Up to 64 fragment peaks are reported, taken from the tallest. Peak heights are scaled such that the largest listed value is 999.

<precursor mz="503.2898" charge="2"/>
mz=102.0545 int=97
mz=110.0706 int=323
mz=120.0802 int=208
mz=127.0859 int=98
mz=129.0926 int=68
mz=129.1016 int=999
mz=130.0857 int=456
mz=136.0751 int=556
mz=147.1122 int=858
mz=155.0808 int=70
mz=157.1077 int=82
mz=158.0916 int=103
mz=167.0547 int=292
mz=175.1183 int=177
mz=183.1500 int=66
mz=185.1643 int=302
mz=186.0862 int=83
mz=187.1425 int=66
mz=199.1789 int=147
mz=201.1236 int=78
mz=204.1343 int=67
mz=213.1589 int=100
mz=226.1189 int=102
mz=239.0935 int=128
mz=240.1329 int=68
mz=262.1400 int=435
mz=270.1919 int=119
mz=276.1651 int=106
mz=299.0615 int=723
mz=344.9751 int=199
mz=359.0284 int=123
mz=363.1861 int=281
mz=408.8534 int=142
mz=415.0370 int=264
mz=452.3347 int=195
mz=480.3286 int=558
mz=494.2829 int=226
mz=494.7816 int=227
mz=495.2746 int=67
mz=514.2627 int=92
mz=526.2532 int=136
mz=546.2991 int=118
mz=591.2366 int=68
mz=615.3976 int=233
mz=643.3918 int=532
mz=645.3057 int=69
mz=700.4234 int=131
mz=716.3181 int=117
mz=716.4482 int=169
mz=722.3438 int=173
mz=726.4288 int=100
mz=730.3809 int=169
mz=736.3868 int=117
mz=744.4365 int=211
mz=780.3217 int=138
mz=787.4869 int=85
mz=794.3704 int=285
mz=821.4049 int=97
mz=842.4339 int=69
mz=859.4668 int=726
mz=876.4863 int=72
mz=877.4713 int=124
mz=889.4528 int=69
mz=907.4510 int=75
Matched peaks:
- 147.1122: y1
- 262.1400: y2
- 363.1861: y3
- 526.2532: y4
- 736.3868: y6
- 270.1919: b2
- 480.3286: b4
- 643.3918: b5
- 744.4365: b6
- 859.4668: b7
- 129.1016: y1-H2O
- 130.0857: y1-NH3
- 726.4288: b6-H2O
- 842.4339: b7-NH3
- 452.3347: a4
- 615.3976: a5
- 716.4482: a6
- 494.2829: precursor-H2O(2+)
- 494.7816: precursor-NH3(2+)
- 136.0751: imm(Y)
Possible sequences:
#1 RIPIYTDK (tentative, 50%)
#2 RLPIYTDK (tentative, 50%)

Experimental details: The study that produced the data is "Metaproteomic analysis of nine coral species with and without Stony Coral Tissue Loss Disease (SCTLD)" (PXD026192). Sample conditions: organism: Dichocoenia stokesii; material: coral nubbin (tissue with skeleton). The protease here was trypsin. Mass spectrometer: Orbitrap Fusion Lumos.